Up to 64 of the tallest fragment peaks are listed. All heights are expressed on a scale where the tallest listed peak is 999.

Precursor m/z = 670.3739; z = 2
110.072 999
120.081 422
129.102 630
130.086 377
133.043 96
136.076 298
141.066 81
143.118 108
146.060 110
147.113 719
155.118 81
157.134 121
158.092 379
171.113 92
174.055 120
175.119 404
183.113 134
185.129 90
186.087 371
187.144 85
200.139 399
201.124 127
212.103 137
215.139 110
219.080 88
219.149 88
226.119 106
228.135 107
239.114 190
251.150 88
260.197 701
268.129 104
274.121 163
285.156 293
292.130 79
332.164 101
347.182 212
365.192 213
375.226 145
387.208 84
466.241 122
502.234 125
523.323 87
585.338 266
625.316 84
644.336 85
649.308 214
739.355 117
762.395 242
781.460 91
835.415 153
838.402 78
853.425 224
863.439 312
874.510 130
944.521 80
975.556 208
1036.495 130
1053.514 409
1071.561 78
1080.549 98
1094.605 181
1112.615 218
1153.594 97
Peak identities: 147.113: y1 +K, 260.197: y2 +I, 375.226: y3 +D, 874.510: y7, 975.556: y8 +T, 1112.615: y9 +H, 228.135: b2 +NL, 365.192: b3 +H, 466.241: b4 +T, 739.355: b6 +LC[+57.0215], 1080.549: b9 +LLD, 129.102: y1-H2O, 130.086: y1-NH3, 1094.605: y9-H2O, 347.182: b3-H2O, 835.415: b7-NH3, 200.139: a2, 387.208: internal-LC[+57.0215]L, 502.234: internal-C[+57.0215]LLD, 110.072: imm(H), 133.043: imm(C(cam))
Leading candidate: NLHTLC[+57.0215]LLDIK
Confidence: almost certain, 99%
Precursor error: +0.2 ppm
Explained intensity: 46%
Neutral mass: 1338.733 Da
Stretches of unproven order: N1-L2, L5-C6

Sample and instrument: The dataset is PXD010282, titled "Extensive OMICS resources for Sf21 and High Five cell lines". The study covers Spodoptera frugiperda and Trichoplusia ni. Cleaved with trypsin. Processing: isotope clusters collapsed and converted to charge 1; other peaks left as measured.